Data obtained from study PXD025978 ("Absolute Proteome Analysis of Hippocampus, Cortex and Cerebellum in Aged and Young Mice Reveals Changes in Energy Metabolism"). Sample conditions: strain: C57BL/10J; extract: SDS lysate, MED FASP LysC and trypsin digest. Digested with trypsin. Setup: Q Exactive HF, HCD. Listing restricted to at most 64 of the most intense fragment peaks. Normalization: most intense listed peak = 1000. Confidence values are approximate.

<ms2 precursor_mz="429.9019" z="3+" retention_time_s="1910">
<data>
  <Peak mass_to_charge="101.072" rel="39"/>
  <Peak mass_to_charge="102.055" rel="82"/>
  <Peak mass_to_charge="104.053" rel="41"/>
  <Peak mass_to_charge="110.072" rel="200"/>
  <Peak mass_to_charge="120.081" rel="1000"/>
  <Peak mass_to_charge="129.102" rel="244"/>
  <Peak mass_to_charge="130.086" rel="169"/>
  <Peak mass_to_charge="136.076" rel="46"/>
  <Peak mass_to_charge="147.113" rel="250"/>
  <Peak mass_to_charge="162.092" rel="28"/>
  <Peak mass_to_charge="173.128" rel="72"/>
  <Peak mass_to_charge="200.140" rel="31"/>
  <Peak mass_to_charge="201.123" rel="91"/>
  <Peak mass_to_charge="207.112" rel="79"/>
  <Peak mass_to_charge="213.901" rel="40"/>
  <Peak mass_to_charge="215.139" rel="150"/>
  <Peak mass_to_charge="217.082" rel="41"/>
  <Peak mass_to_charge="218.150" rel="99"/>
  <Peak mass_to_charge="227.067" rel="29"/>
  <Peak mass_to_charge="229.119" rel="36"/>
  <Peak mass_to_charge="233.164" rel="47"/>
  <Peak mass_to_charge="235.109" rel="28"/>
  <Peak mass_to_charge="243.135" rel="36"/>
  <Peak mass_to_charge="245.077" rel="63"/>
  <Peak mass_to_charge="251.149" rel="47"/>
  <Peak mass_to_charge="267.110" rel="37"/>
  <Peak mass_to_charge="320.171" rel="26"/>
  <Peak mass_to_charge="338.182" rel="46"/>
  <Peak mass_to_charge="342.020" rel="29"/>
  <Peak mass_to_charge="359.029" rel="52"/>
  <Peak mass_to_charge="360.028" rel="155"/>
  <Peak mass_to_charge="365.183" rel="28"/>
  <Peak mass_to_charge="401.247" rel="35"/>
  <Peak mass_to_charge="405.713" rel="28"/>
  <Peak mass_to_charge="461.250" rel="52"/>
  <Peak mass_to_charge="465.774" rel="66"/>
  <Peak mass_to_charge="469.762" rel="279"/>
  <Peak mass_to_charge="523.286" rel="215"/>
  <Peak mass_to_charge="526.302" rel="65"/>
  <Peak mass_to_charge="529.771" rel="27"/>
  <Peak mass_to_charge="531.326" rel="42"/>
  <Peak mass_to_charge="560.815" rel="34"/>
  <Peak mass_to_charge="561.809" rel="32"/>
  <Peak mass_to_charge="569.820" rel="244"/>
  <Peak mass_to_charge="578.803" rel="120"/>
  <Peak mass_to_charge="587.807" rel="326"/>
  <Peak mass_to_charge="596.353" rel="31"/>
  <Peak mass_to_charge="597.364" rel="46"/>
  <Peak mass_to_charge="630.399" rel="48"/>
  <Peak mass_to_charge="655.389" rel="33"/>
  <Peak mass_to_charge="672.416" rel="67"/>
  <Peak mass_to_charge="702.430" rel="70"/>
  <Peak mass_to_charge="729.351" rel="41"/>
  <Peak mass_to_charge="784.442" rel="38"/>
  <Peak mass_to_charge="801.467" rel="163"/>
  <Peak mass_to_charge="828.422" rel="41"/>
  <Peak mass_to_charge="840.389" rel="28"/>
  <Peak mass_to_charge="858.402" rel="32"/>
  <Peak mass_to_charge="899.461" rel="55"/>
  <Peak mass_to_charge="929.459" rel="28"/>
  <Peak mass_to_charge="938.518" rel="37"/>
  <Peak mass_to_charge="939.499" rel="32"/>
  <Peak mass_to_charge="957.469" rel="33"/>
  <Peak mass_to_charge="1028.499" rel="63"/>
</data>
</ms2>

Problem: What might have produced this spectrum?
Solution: IEDEVTRQVAK
Certainty: near certain

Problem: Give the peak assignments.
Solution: 147.113: y1; 218.150: y2; 702.430: y6; 401.247: y7(2+); 465.774: y8(2+); 523.286: y9(2+); 587.807: y10(2+); 243.135: b2; 129.102: y1-H2O; 130.086: y1-NH3; 200.140: y2-H2O; 201.123: y2-NH3; 578.803: y10-H2O(2+); 215.139: a2; 101.072: Imm-Q; 102.055: Imm-E